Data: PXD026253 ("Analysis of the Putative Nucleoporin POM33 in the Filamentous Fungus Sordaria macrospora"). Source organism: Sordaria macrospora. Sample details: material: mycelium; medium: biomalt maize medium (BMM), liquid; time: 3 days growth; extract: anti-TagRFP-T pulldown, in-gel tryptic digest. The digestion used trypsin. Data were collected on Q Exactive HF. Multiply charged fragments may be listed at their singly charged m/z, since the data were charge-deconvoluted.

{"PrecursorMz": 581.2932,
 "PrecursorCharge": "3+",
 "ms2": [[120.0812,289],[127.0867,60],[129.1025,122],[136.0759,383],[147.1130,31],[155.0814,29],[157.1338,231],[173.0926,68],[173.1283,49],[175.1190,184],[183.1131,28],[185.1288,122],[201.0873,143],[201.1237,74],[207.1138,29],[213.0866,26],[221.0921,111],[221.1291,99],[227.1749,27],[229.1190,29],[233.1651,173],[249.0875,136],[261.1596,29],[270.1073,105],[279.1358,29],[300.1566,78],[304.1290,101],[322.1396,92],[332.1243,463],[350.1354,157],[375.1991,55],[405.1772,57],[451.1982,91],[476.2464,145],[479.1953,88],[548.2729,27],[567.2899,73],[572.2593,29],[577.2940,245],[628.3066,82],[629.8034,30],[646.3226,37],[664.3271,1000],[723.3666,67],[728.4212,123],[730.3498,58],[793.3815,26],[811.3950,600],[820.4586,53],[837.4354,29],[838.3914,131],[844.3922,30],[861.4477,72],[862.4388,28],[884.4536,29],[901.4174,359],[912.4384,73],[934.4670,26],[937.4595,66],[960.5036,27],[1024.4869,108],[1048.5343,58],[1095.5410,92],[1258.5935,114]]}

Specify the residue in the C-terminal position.
Lysine [K].

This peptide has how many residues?
The peptide is 16 residues long.

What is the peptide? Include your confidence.
ALAEVYASVDGEDKFK
Estimated confidence: almost certain, 99%

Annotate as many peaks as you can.
imm. F (120.0812) | y1-H2O (129.1025) | imm. Y (136.0759) | y1 (147.1130) | a2 (157.1338) | b2 (185.1288) | int AEV (300.1566) | int YAS-H2O (304.1290) | int YAS (322.1396) | y10 2+ (548.2729) | y11 2+ (629.8034) | y6 (723.3666) | y7 (838.3914) | y8 (937.4595) | y9 (1024.4869) | y10 (1095.5410) | y11 (1258.5935)